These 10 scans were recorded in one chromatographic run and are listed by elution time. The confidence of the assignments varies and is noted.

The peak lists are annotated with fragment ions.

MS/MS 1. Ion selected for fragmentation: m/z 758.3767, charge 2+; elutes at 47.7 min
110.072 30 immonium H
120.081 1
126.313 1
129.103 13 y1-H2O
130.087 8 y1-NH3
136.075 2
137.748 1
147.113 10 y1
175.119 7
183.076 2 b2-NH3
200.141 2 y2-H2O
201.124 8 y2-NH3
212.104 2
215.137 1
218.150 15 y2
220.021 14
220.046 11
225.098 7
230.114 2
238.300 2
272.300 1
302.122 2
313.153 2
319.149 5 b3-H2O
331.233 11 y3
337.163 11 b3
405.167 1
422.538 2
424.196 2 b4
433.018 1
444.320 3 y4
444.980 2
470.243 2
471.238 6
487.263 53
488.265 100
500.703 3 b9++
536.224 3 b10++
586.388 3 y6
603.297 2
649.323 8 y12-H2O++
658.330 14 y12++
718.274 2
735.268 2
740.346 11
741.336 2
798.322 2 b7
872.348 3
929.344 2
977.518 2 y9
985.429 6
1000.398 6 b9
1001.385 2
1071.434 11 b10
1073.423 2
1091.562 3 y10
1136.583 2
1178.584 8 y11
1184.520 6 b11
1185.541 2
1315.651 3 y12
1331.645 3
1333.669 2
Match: AQHSNEMMAAILAK isolated at M+1
Confidence in the match: high
Runners-up: nothing close

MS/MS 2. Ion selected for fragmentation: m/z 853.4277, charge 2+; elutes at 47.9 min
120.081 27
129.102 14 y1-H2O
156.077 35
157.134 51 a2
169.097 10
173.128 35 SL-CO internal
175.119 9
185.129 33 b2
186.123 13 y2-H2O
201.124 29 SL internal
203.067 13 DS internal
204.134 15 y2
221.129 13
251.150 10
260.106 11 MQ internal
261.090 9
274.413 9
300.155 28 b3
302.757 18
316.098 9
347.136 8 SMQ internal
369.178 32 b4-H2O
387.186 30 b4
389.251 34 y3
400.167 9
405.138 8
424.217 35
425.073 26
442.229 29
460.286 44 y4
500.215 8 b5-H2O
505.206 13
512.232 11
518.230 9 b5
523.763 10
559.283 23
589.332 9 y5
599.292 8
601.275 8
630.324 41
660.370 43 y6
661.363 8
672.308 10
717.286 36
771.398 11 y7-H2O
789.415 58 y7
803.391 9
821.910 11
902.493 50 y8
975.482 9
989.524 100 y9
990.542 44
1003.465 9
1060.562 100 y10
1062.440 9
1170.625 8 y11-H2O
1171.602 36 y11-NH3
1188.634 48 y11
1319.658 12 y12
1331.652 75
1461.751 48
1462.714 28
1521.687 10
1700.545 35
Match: ALDSMQASLEAEAK(cam)GK
Confidence in the match: medium
Runners-up: nothing close

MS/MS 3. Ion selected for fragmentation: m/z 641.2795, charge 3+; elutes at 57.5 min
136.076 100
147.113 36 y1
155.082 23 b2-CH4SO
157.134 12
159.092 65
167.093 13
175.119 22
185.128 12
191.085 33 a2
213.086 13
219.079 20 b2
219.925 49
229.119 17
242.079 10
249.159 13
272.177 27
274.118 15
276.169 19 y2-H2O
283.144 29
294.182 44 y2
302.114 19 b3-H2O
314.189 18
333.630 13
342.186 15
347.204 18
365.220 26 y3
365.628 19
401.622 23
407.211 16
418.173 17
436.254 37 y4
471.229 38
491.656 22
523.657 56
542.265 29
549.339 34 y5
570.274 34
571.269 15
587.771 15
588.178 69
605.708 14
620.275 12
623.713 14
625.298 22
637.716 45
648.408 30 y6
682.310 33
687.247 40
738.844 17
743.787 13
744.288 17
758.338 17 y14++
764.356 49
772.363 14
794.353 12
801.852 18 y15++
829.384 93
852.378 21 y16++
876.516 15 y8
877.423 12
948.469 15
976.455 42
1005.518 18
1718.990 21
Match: M(ox)ATSGANDEDEVVIAAFK with a potassium ion in place of a proton (+37.956 Da) (unlocalised)
Confidence in the match: fairly high
Runners-up: nothing close

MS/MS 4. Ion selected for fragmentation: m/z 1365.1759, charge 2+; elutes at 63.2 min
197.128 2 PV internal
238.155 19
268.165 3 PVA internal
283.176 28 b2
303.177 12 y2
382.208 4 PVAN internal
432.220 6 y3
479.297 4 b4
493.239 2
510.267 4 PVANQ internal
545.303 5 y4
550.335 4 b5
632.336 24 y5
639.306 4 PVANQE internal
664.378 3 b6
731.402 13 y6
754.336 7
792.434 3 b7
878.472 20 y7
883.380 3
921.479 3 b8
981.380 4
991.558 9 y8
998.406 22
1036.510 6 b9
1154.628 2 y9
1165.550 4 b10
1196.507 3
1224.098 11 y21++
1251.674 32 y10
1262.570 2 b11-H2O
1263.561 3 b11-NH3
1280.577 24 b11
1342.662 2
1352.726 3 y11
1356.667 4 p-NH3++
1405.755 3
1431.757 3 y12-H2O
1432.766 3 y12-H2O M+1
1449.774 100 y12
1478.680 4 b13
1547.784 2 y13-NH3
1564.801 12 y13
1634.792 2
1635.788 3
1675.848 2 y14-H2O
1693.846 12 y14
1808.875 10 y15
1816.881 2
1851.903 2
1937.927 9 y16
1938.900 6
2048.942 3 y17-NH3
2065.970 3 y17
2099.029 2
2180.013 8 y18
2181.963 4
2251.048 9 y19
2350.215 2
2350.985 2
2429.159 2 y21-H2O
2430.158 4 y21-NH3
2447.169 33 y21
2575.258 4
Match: PK(cam)PVANQEDEDPTPYLFVSLEQR
Confidence in the match: medium
Runners-up: (cam)-PKPVANQEDEDPTPYLFVSLEQR (very low)
The doubt is over which residue is modified.

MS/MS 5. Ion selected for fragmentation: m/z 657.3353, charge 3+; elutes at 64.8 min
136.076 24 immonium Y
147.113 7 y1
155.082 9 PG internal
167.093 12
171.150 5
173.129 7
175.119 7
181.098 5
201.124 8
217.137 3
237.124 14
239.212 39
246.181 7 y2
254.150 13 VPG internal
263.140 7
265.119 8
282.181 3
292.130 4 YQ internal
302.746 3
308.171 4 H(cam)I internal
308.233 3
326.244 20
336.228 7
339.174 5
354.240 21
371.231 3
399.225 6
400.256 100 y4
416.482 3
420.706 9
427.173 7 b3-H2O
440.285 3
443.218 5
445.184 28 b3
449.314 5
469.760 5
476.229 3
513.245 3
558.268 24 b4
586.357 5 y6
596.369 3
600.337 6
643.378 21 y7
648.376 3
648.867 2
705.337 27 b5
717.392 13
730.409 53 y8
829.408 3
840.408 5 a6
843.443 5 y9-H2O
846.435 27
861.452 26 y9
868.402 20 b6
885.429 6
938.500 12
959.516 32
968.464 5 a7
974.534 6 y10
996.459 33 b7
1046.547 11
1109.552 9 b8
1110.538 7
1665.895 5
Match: SYH(cam)IFYQIMSGSVPGVK
Confidence in the match: low
Runners-up: (cam)-SYHIFYQIMSGSVPGVK (very low)
The doubt is over which residue is modified.

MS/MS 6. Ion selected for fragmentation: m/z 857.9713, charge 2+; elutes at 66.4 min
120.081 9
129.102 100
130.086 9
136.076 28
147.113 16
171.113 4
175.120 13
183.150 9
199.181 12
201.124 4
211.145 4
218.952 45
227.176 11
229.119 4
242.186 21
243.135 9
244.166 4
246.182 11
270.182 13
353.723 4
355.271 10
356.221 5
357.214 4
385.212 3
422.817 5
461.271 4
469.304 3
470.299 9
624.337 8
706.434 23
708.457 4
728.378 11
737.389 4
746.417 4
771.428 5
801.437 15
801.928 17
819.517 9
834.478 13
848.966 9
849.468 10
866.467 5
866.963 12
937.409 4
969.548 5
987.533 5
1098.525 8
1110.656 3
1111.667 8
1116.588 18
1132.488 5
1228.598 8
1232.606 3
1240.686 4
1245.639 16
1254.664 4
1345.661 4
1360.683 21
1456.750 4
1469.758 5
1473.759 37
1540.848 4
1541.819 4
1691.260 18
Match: unassigned

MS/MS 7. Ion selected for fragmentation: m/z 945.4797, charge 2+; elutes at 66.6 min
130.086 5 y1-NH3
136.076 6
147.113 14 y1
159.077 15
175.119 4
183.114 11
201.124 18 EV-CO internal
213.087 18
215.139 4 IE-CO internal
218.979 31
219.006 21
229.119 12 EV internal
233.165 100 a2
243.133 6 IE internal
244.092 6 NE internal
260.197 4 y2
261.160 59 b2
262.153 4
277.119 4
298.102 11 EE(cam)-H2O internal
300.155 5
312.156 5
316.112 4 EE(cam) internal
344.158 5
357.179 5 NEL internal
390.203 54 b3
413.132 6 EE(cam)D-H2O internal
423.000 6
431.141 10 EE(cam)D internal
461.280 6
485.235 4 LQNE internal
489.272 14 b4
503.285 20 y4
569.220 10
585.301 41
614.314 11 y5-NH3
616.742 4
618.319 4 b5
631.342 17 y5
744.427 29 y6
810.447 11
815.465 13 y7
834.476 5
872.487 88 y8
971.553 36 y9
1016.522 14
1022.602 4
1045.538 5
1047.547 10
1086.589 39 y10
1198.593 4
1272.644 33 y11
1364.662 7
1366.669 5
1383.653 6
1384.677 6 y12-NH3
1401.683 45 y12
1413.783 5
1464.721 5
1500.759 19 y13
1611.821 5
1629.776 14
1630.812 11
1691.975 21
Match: FIEVEE(cam)DVGALQNELK
Confidence in the match: medium
Runners-up: nothing close

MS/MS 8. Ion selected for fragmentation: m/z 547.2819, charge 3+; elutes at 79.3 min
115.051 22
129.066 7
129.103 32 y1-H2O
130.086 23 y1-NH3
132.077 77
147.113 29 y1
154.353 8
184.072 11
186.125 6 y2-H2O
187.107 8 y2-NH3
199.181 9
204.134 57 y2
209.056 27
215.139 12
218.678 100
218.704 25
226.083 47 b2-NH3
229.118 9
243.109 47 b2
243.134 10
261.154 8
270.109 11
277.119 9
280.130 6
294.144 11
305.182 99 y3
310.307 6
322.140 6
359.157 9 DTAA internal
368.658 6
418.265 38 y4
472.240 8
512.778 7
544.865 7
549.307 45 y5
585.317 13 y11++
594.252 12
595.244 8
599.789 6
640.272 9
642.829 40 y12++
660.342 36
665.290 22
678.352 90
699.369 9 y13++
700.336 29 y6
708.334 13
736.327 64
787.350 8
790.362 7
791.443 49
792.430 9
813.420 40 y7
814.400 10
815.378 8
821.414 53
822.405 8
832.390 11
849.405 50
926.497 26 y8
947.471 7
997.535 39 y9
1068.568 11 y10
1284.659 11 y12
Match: NQIDTAALIEMLTGK plus a sodium ion in place of a proton (+21.982 Da), site not determined
Confidence in the match: fairly high
Runners-up: nothing close

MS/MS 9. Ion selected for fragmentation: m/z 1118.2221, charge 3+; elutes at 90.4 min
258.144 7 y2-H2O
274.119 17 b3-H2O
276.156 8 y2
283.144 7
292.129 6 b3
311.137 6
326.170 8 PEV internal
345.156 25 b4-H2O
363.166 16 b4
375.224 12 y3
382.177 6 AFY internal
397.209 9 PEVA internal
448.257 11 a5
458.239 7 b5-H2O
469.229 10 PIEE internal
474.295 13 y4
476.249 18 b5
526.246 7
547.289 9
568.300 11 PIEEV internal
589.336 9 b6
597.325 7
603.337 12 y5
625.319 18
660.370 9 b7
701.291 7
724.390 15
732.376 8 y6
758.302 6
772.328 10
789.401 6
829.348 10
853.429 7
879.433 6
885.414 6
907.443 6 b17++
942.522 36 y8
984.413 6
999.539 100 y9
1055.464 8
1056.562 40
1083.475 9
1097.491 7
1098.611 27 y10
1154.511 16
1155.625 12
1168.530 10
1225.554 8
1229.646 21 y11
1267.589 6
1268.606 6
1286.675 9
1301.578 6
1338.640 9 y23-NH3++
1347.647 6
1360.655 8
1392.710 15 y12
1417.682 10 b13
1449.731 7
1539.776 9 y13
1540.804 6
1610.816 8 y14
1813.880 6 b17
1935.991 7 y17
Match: GFSAILAGDYDH(cam)LPEVAFYMVGPIEEVVEK
Confidence in the match: low
Runners-up: GFSAILAGDYDHLPE(cam)VAFYMVGPIEEVVEK (very low)
The doubt is over which residue is modified.

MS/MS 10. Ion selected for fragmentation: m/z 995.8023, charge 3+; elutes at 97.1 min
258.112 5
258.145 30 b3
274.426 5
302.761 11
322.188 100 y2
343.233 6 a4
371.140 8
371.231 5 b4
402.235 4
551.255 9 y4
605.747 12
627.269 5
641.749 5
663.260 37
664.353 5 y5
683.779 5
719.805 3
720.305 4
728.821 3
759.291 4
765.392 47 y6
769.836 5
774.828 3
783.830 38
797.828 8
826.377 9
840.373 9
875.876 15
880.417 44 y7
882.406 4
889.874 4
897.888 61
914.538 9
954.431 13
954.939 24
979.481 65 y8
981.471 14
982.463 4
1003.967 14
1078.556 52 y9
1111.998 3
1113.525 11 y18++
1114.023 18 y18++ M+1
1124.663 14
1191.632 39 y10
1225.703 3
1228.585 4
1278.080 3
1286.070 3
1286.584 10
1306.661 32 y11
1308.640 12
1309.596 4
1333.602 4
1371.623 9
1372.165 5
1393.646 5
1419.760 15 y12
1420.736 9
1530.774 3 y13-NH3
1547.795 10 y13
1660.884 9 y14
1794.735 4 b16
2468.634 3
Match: TVGLC(cam)GATPWEDLQIDIVVDTINDFR + a calcium ion in place of two protons (+37.947 Da) (site open)
Confidence in the match: fairly high
Runners-up: nothing close

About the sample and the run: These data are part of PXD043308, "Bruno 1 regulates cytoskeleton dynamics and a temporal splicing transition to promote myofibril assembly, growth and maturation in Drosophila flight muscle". The sample was taken from Drosophila melanogaster. The protein sample was treated with trypsin for digestion. Spectra were recorded on Q Exactive HF using HCD fragmentation.